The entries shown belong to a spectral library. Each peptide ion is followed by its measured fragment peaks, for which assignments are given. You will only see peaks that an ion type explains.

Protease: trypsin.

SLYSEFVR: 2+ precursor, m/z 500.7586
72.0808 : 23 (immonium V)
84.0444 : 9 (immonium E-H2O)
86.0964 : 61 (immonium L/I)
102.0546 : 5 (immonium E)
112.0867 : 1 (immonium R-NH3)
120.0806 : 11 (immonium F)
136.0757 : 60 (immonium Y)
158.0923 : 1 (y1-NH3)
173.1283 : 100 (a2)
175.1188 : 17 (y1)
183.1129 : 2 (b2-H2O)
201.1231 : 17 (b2)
217.0822 : 3 (int(SE))
223.1073 : 4 (int(YS-CO))
233.0918 : 1 (int(YS-H2O))
251.1028 : 3 (int(YS))
257.1600 : 2 (y2-NH3)
364.1486 : 1 (int(SEF))
421.2556 : 9 (y3)
527.2114 : 1 (int(YSEF))
550.3020 : 7 (y4)
619.3185 : 1 (y5-H2O)
637.3296 : 29 (y5)
800.3931 : 33 (y6)
Probability: 99%

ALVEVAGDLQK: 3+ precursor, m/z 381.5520
84.0441 : 12 (immonium E-H2O)
84.0808 : 17 (immonium K-NH3)
86.0964 : 100 (immonium L/I)
88.0397 : 3 (immonium D)
101.0709 : 10 (immonium Q)
102.0550 : 7 (immonium E)
129.0661 : 3 (int(AG))
129.1022 : 19 (y1-H2O)
130.0863 : 7 (y1-NH3)
143.1176 : 9 (int(VA-CO))
147.1126 : 10 (y1)
157.1337 : 28 (a2)
171.1124 : 4 (int(VA))
173.0563 : 2 (int(GD))
185.1286 : 33 (b2)
185.1637 : 5 (int(LV-CO))
201.1234 : 14 (int(VE-CO))
213.1599 : 2 (int(LV))
229.1179 : 25 (int(VE))
242.1490 : 7 (int(LQ))
244.0926 : 7 (int(AGD))
257.1604 : 11 (y2-H2O)
258.1432 : 15 (y2-NH3)
275.1714 : 12 (y2)
284.1967 : 22 (b3)
286.1396 : 7 (int(GDL))
300.1555 : 10 (int(EVA))
328.1858 : 2 (int(VEV))
357.1770 : 3 (int(DLQ))
385.2430 : 3 (a4)
388.2562 : 11 (y3)
399.2210 : 3 (int(VEVA))
413.2397 : 19 (b4)
503.2784 : 7 (y4)
560.3047 : 25 (y5)
631.3380 : 10 (y6)
730.4064 : 2 (y7)
Probability: 99%

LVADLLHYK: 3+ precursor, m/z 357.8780
84.0808 : 11 (immonium K-NH3)
86.0964 : 100 (immonium L/I)
110.0714 : 14 (immonium H)
129.1020 : 8 (y1-H2O)
130.0863 : 2 (y1-NH3)
136.0754 : 8 (immonium Y)
143.1185 : 9 (int(VA-CO))
147.1132 : 7 (y1)
159.0760 : 2 (int(AD-CO))
171.1126 : 2 (int(VA))
185.1645 : 18 (a2)
187.0713 : 2 (int(AD))
251.1490 : 2 (int(LH))
286.1395 : 2 (int(VAD))
301.1284 : 5 (int(HY))
310.1758 : 9 (y2)
364.2337 : 3 (int(LLH))
447.2337 : 11 (y3)
479.2614 : 2 (int(DLLH))
560.3154 : 4 (y4)
673.3983 : 4 (y5)
788.4240 : 6 (y6)
Probability: 99%

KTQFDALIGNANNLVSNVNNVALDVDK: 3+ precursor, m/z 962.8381
229.0895 : 26 (int(NN))
262.1356 : 42 (y2)
300.1537 : 18 (int(DAL))
356.1863 : 16 (int(IGNA))
476.2295 : 66 (y4)
589.3306 : 15 (y5)
620.2966 : 26 (b5)
660.3460 : 19 (y6)
691.3305 : 27 (b6)
694.3373 : 20 (b13++)
759.4169 : 28 (y7)
804.4244 : 78 (b7)
899.5143 : 18 (b8-H2O)
917.4960 : 58 (b8)
974.5491 : 27 (b9)
987.5078 : 65 (y9)
1086.5924 : 18 (y10)
1088.5514 : 15 (b10)
1270.6381 : 39 (y12-NH3)
1287.6389 : 100 (y12)
1369.7089 : 35 (b13-H2O)
1386.7441 : 34 (y13)
1387.6844 : 45 (b13)
1483.7567 : 15 (b14-NH3)
Probability: 99%